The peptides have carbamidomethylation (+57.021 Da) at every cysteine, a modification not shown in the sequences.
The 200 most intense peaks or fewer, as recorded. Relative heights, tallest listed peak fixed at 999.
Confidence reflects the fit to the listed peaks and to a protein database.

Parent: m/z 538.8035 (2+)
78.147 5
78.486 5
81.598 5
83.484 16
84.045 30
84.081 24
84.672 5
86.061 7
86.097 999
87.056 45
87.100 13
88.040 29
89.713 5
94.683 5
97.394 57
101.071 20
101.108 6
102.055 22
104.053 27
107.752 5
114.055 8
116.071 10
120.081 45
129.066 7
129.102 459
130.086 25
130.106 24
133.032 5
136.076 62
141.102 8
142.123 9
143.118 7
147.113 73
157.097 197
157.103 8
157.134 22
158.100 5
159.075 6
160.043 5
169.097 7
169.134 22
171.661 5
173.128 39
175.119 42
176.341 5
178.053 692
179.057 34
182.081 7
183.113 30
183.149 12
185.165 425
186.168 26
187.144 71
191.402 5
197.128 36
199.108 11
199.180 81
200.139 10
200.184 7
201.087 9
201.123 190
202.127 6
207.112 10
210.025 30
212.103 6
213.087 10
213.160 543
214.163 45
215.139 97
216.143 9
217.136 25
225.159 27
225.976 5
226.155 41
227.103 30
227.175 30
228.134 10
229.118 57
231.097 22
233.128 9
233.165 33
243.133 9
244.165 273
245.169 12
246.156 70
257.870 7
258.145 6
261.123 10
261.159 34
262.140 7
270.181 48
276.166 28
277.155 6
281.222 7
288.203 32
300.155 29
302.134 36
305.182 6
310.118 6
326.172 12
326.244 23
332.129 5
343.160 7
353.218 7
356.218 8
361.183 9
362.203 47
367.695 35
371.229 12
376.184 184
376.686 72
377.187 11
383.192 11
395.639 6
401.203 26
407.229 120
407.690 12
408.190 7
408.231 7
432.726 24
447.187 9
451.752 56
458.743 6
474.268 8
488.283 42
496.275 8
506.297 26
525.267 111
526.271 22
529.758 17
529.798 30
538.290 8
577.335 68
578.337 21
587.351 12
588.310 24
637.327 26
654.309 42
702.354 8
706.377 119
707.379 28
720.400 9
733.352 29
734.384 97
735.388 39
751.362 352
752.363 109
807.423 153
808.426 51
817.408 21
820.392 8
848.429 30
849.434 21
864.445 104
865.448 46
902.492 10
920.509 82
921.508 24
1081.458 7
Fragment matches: 147.11 is y1 +K | 244.17 is y2 +P | 407.23 is y3 +Y | 506.30 is y4 +V | 577.34 is y5 +A | 706.38 is y6 +E | 807.42 is y7 +T | 920.51 is y8 +L | 157.10 is b2 +GV | 270.18 is b3 +L | 371.23 is b4 +T | 130.09 is y1-NH3 | 226.16 is y2-H2O | 902.49 is y8-H2O | 451.75 is y8-H2O++ | 353.22 is b4-H2O | 129.10 is a2 | 529.80 is parent-H2O++ | 300.16 is internal EAV | 302.13 is internal TEA | 401.20 is internal TEAV | 84.05 is Imm-E-H2O | 84.08 is Imm-K-NH3 | 86.10 is Imm-L/I | 101.11 is Imm-K | 102.06 is Imm-E | 136.08 is Imm-Y | 87.10 is Imm-L/I isotope | 130.11 is a2 isotope | 158.10 is b2 isotope | 245.17 is y2 isotope | 408.23 is y3 isotope | 578.34 is y5 isotope | 707.38 is y6 isotope | 808.43 is y7 isotope | 921.51 is y8 isotope
Ranked matches:
#1 GVLTEAVYPK - 99%
Modifications: none; Matched intensity: 39%; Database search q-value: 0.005; Source protein: Serine/threonine protein phosphatase 2A regulatory subunit (PLOB_00020454, A0ABN8NJ80); Position in protein: 113-122; Organism: Porites lobata

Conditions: The sample was sourced from Porites lobata. Coral host S9 fraction in 6 M urea, centrifuged to remove zooxanthellae; reduced, alkylated, trypsin-digested; nanoLC C18 (5-35% acetonitrile, 90 min) on Q Exactive, top-20 DDA, triplicate injections, QC every 5th injection. Sample details: material: coral fragment; extract: host S9 post-mitochondrial protein fraction, tryptic digest. Proteins were cut into peptides with trypsin. Fragmentation: HCD; instrument: Q Exactive.